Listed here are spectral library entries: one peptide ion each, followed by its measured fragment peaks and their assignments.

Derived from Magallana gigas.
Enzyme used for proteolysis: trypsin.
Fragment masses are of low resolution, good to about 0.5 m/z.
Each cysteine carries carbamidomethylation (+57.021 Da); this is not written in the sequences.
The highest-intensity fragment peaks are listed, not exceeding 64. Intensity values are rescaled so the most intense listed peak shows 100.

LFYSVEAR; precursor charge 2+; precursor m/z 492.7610
Peak: 199.2, Intensity: 2
Peak: 221.1, Intensity: 3
Peak: 225.2, Intensity: 2
Peak: 227.2, Intensity: 2
Peak: 233.2, Intensity: 29 a2
Peak: 234.2, Intensity: 3
Peak: 242.2, Intensity: 11
Peak: 246.1, Intensity: 4 y2
Peak: 249.2, Intensity: 3
Peak: 261.2, Intensity: 22 b2
Peak: 262.3, Intensity: 2
Peak: 299.4, Intensity: 2
Peak: 353.3, Intensity: 4
Peak: 362.9, Intensity: 7
Peak: 375.3, Intensity: 10 y3
Peak: 379.4, Intensity: 3
Peak: 424.3, Intensity: 9 b3
Peak: 427.4, Intensity: 2
Peak: 436.2, Intensity: 4
Peak: 436.9, Intensity: 2
Peak: 441.4, Intensity: 2
Peak: 466.4, Intensity: 2
Peak: 470.4, Intensity: 2
Peak: 471.6, Intensity: 3
Peak: 474.3, Intensity: 10 y4
Peak: 475.4, Intensity: 12
Peak: 476.5, Intensity: 6
Peak: 480.7, Intensity: 2
Peak: 483.6, Intensity: 25 precursor-H2O++
Peak: 484.4, Intensity: 18
Peak: 486.3, Intensity: 2
Peak: 511.2, Intensity: 3 b4
Peak: 513.3, Intensity: 5
Peak: 514.4, Intensity: 3
Peak: 515.1, Intensity: 2
Peak: 532.4, Intensity: 2
Peak: 546.9, Intensity: 8
Peak: 561.3, Intensity: 21 y5
Peak: 562.3, Intensity: 3 y5 iso1
Peak: 584.4, Intensity: 8
Peak: 585.4, Intensity: 6
Peak: 592.3, Intensity: 5 b5-H2O
Peak: 598.3, Intensity: 4
Peak: 600.4, Intensity: 4
Peak: 604.5, Intensity: 4
Peak: 610.3, Intensity: 3 b5
Peak: 621.6, Intensity: 13
Peak: 622.5, Intensity: 4
Peak: 627.5, Intensity: 4
Peak: 638.0, Intensity: 2
Peak: 659.4, Intensity: 4
Peak: 686.5, Intensity: 3
Peak: 724.4, Intensity: 100 y6
Peak: 725.4, Intensity: 22 y6 iso1
Peak: 735.4, Intensity: 9
Peak: 736.4, Intensity: 5
Peak: 742.6, Intensity: 3
Peak: 743.5, Intensity: 44
Peak: 744.5, Intensity: 12
Peak: 751.4, Intensity: 4
Peak: 758.5, Intensity: 8
Peak: 869.5, Intensity: 3
Peak: 870.5, Intensity: 3
Peak: 871.5, Intensity: 4 y7
Estimated confidence: 0.99

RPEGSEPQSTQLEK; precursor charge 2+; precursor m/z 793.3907
Peak: 254.2, Intensity: 7 b2
Peak: 365.3, Intensity: 8 b3-H2O
Peak: 383.3, Intensity: 9 b3
Peak: 389.3, Intensity: 10 y3
Peak: 500.3, Intensity: 9 y4-NH3
Peak: 517.4, Intensity: 21 y4
Peak: 526.5, Intensity: 14
Peak: 527.4, Intensity: 8
Peak: 581.5, Intensity: 10
Peak: 590.4, Intensity: 17
Peak: 599.4, Intensity: 14 b11++
Peak: 618.4, Intensity: 12 y5
Peak: 628.4, Intensity: 9 a6
Peak: 647.2, Intensity: 10
Peak: 656.3, Intensity: 90 b6
Peak: 657.4, Intensity: 20 b6 iso1
Peak: 705.5, Intensity: 13 y6
Peak: 711.6, Intensity: 11
Peak: 720.6, Intensity: 21 b13++
Peak: 728.2, Intensity: 7
Peak: 729.4, Intensity: 9
Peak: 749.4, Intensity: 10
Peak: 753.3, Intensity: 13 b7
Peak: 755.2, Intensity: 12
Peak: 760.2, Intensity: 27
Peak: 761.3, Intensity: 8
Peak: 762.2, Intensity: 7
Peak: 764.3, Intensity: 38
Peak: 765.2, Intensity: 7
Peak: 766.4, Intensity: 10
Peak: 767.3, Intensity: 13
Peak: 769.3, Intensity: 7
Peak: 770.2, Intensity: 7
Peak: 771.1, Intensity: 7
Peak: 773.8, Intensity: 7
Peak: 774.6, Intensity: 16
Peak: 775.6, Intensity: 60
Peak: 776.5, Intensity: 18
Peak: 778.4, Intensity: 9
Peak: 779.6, Intensity: 14
Peak: 780.4, Intensity: 22
Peak: 781.6, Intensity: 10
Peak: 784.3, Intensity: 100 precursor-H2O++
Peak: 785.0, Intensity: 94
Peak: 819.4, Intensity: 7
Peak: 881.5, Intensity: 27 b8
Peak: 882.6, Intensity: 12 b8 iso1
Peak: 930.5, Intensity: 42 y8
Peak: 931.5, Intensity: 22 y8 iso1
Peak: 968.5, Intensity: 17 b9
Peak: 969.5, Intensity: 9 b9 iso1
Peak: 1051.6, Intensity: 9
Peak: 1069.5, Intensity: 15 b10
Peak: 1070.5, Intensity: 7 b10 iso1
Peak: 1197.6, Intensity: 23 b11
Peak: 1198.6, Intensity: 14 b11 iso1
Peak: 1203.6, Intensity: 21 y11
Peak: 1204.7, Intensity: 10 y11 iso1
Peak: 1310.6, Intensity: 24 b12
Peak: 1311.6, Intensity: 16 b12 iso1
Peak: 1332.6, Intensity: 10 y12
Peak: 1429.7, Intensity: 7 y13
Peak: 1439.7, Intensity: 27 b13
Peak: 1440.7, Intensity: 18 b13 iso1
Estimated confidence: 0.99

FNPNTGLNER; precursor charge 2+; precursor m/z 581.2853
Peak: 175.1, Intensity: 2
Peak: 199.2, Intensity: 2
Peak: 217.1, Intensity: 2
Peak: 245.1, Intensity: 3 b2-NH3
Peak: 262.1, Intensity: 15 b2
Peak: 418.2, Intensity: 3 y3
Peak: 431.3, Intensity: 3
Peak: 441.9, Intensity: 9 y8-H2O++
Peak: 445.2, Intensity: 2 a4
Peak: 450.9, Intensity: 100 y8++
Peak: 451.7, Intensity: 2
Peak: 480.9, Intensity: 2
Peak: 485.0, Intensity: 2
Peak: 507.6, Intensity: 4
Peak: 508.3, Intensity: 2
Peak: 518.3, Intensity: 2
Peak: 527.3, Intensity: 2
Peak: 531.3, Intensity: 2
Peak: 540.3, Intensity: 3
Peak: 542.3, Intensity: 2
Peak: 544.3, Intensity: 2
Peak: 546.3, Intensity: 2
Peak: 549.9, Intensity: 2
Peak: 554.5, Intensity: 2
Peak: 555.6, Intensity: 2
Peak: 557.3, Intensity: 4 b5-NH3
Peak: 558.3, Intensity: 3
Peak: 559.4, Intensity: 2
Peak: 562.4, Intensity: 2
Peak: 563.5, Intensity: 12
Peak: 564.3, Intensity: 11
Peak: 565.2, Intensity: 3
Peak: 568.9, Intensity: 8
Peak: 569.7, Intensity: 3
Peak: 570.9, Intensity: 3
Peak: 572.1, Intensity: 38 precursor-H2O++
Peak: 572.7, Intensity: 22
Peak: 573.3, Intensity: 5
Peak: 574.4, Intensity: 2
Peak: 588.3, Intensity: 6 y5
Peak: 617.3, Intensity: 3
Peak: 619.4, Intensity: 6
Peak: 689.3, Intensity: 3 y6
Peak: 690.4, Intensity: 2 y6 iso1
Peak: 706.7, Intensity: 2
Peak: 708.3, Intensity: 2
Peak: 712.4, Intensity: 2
Peak: 715.9, Intensity: 2
Peak: 719.4, Intensity: 2
Peak: 722.4, Intensity: 2
Peak: 727.0, Intensity: 2
Peak: 732.4, Intensity: 2
Peak: 747.0, Intensity: 2
Peak: 748.3, Intensity: 2
Peak: 803.3, Intensity: 2
Peak: 819.3, Intensity: 2
Peak: 882.4, Intensity: 2
Peak: 883.5, Intensity: 2 y8-NH3
Peak: 884.3, Intensity: 3
Peak: 900.4, Intensity: 50 y8
Peak: 901.4, Intensity: 19 y8 iso1
Peak: 934.4, Intensity: 8
Peak: 935.3, Intensity: 2
Peak: 1025.3, Intensity: 2
Estimated confidence: 0.99